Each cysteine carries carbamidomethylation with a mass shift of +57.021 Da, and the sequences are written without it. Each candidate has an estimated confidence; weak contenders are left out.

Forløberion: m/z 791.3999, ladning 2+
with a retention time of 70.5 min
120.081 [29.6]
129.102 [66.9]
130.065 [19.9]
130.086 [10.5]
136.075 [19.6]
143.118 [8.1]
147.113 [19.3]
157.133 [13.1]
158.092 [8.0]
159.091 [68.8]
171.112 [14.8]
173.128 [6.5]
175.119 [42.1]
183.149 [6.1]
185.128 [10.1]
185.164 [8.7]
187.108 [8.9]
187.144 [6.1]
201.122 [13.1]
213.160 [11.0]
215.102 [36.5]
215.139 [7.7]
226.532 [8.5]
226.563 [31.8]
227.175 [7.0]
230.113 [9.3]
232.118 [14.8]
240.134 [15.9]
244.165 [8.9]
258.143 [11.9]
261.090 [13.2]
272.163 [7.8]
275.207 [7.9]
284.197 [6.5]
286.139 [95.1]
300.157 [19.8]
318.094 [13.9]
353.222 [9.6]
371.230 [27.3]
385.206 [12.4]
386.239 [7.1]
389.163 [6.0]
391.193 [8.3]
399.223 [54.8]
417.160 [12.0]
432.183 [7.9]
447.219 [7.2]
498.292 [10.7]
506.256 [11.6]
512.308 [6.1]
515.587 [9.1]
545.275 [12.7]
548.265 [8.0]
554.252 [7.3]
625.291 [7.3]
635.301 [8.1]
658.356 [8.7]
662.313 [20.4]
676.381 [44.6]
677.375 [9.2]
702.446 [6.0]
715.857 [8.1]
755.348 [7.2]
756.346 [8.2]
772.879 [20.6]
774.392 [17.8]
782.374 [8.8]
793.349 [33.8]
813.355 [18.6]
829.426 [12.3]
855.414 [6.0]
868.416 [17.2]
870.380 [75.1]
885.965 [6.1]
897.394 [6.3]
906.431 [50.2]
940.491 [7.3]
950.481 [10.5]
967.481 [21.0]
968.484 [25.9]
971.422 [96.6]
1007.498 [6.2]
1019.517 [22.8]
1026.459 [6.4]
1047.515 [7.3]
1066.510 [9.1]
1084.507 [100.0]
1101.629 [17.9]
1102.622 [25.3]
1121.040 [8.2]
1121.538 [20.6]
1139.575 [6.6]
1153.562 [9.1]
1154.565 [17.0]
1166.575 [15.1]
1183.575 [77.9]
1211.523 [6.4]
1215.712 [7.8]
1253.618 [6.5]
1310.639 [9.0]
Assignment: VDAIVLTGGMAYSER
Conf.: 0.99
Mods: none; Elemental formula: C68H112N18O23S; Theoretical neutral mass: 1580.7868 Da; Precursor error: -1.0 ppm; Cleavages seen: 11 of 14; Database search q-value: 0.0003; Source protein: Probable butyrate kinase (buk, H9UAE2); Location: 295-309; Measured neutral mass: 1580.785 Da
Fragment annotation:
y10	1084.507
y9	971.422
b3	286.139
y11	1183.575
y8	870.380
b4	399.223
y1	175.119
b2	215.102
a4	371.230
int(DAI)	300.157
immonium Y	136.075
y7	813.355
a3	258.143
b5	498.292
a2	187.108
y3	391.193
y1-NH3	158.092
y4	554.252
y5	625.291
int(AIV)	284.197

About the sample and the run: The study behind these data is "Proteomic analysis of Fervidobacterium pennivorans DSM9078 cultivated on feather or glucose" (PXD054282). Source species: Fervidobacterium pennivorans DSM 9078. The digesting enzyme was trypsin. Instrument = Orbitrap Exploris 480.